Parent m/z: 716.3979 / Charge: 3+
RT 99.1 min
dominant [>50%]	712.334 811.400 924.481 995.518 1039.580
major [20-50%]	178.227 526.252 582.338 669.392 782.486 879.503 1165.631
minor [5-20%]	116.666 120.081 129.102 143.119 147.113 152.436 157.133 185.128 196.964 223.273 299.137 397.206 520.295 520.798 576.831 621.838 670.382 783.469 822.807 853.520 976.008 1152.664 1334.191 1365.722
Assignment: KEVQALIAEGIALVWESYK
Match confidence: 99%
Not ruled out: nothing close
Modified residues: none | Molecular formula: C100H159N23O29 | Theoretical neutral mass: 2146.1674 Da | Precursor mass error: +2.1 ppm | Bonds covered: 12 of 18 | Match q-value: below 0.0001 | Protein: Cytoplasmic dynein 1 heavy chain 1 (Dync1h1, Q9JHU4) | Residues: 808-826 | Taxon: Mus musculus
Ions assigned: {"129.102": "y1-H2O", "147.113": "y1", "157.133": "int(AL-CO)", "185.128": "int(AL)", "397.206": "y3", "520.295": "b10²⁺", "526.252": "y4", "576.831": "b11²⁺", "669.392": "b6", "712.334": "y5", "782.486": "b7", "811.400": "y6", "853.520": "b8", "924.481": "y7", "995.518": "y8", "1039.580": "b10", "1152.664": "b11", "1165.631": "y10", "1365.722": "y12"}

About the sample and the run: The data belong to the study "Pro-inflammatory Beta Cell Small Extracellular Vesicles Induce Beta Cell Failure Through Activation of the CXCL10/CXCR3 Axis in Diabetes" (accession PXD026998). The sample comes from Mus musculus. Experimental condition: strain: MIN6; material: small extracellular vesicles from beta cells. Cleavage enzyme: trypsin. Note that the data were acquired on Orbitrap Fusion Lumos with HCD fragmentation.